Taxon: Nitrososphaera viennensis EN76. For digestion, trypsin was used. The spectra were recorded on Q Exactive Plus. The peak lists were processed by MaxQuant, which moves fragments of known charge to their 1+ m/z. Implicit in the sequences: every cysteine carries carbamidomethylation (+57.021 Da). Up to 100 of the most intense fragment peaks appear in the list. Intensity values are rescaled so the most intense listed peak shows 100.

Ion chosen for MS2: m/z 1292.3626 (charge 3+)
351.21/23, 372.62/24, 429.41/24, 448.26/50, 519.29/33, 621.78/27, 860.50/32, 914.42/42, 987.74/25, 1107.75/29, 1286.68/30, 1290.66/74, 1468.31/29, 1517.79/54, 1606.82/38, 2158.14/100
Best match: GDLPFKDIEGYLIKKPTVTELNIDDTVEVIAGPFK (weak, 60%); alternatively other (weak, 40%)
Precursor neutral mass: 3874.066 Da
Peak annotations:
y20: 2158.14
y12: 1290.66
y14: 1517.79
y4: 448.26
y5: 519.29
y8: 860.50